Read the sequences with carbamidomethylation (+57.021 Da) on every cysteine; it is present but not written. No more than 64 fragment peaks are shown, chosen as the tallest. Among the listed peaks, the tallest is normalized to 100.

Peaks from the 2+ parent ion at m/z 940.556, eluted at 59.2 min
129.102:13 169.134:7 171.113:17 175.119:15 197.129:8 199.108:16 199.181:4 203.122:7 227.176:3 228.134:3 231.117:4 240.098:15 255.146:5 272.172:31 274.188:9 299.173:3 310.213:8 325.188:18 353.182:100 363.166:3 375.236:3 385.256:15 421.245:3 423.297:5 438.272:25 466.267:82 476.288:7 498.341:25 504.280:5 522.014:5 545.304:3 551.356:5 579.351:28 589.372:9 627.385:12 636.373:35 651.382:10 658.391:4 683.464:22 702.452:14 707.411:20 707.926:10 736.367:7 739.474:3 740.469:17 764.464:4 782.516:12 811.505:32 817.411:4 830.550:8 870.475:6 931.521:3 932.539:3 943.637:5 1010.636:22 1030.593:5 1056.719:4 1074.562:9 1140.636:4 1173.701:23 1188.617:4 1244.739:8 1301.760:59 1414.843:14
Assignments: 175.12: y1, 272.17: y2, 385.26: y3, 498.34: y4, 627.39: y5, 740.47: y6, 811.51: y7, 1010.64: y9, 1173.70: y10, 1244.74: y11, 1301.76: y12, 651.38: y12^2+, 1414.84: y13, 707.93: y13^2+, 764.46: y14^2+, 240.10: b2, 353.18: b3, 466.27: b4, 579.35: b5, 636.37: b6, 707.41: b7, 870.48: b8, 1140.64: b11, 255.15: y2-NH3, 325.19: a3, 438.27: a4, 551.36: a5, 171.11: internal-IG, 199.18: internal-LL-CO, 227.18: internal-LL, 363.17: internal-GAYA
Peptide call: [Gln->pyro-Glu]-QQLLIGAYAKALEIIPR
P(correct): 99%
Mods: cyclisation to pyroglutamate on the N-terminus | Monoisotopic mass: 1879.0931 Da | From protein: T-complex protein 1 subunit eta (CCT7, Q99832) | Organism: Homo sapiens | Measured neutral mass: 1879.097 Da | Residues the ladder does not order: Q1-Q2, A9-K10

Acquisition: Organism: Homo sapiens. Protease: trypsin. How were the ions fragmented? By HCD.